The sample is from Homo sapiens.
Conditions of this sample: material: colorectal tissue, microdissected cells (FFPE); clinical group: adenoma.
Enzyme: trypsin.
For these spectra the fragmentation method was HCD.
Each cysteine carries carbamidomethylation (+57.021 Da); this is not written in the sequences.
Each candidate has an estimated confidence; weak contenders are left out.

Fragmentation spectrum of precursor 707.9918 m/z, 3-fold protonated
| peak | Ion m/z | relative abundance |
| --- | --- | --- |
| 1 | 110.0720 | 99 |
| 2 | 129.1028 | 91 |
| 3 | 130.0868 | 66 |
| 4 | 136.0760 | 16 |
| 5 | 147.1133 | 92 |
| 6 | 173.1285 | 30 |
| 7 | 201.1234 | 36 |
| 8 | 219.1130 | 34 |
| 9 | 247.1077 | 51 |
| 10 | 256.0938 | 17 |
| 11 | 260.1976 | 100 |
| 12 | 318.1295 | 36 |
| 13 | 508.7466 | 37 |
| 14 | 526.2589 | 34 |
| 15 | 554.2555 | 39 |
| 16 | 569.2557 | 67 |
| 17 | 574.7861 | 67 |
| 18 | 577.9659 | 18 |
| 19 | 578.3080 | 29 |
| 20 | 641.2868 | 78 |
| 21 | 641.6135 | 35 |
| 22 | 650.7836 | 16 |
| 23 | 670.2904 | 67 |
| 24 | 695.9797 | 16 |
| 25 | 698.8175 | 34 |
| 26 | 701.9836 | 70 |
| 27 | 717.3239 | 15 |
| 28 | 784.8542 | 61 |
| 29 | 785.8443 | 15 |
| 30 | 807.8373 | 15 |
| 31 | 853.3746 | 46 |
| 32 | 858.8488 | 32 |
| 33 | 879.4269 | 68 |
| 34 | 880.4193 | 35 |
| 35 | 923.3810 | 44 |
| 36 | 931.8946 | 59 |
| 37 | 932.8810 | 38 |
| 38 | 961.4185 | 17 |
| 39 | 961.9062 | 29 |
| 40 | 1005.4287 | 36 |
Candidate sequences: {"LSSEHYSSQSHGNSMTELK": "99%"}
Mods: none
Theoretical neutral mass: 2120.9433 Da
Precursor mass error: +4.8 ppm
Cleavages seen: 9 of 18
Protein match: AF4/FMR2 family member 4 (AFF4, Q9UHB7)
Organism: Homo sapiens
Neutral mass: 2120.954 Da
Order not shown by the fragments: L1-S2, S3-E4, S7-S10, N13-E17
Ion assignments:
y2: 260.1976
H immonium: 110.0720
y1: 147.1133
y1-H2O: 129.1028
y17^3+: 641.2868
parent-H2O^3+: 701.9836
y8: 879.4269
y1-NH3: 130.0868
y14^2+: 784.8542
b17^2+: 931.8946
y15^2+: 853.3746
b17-NH3^2+: 923.3810
b5: 554.2555
y9^2+: 508.7466
b2: 201.1234
b16-NH3^2+: 858.8488
a2: 173.1285
y17^2+: 961.4185
Y immonium: 136.0760
b12^2+: 650.7836
b6: 717.3239
b15-H2O^2+: 807.8373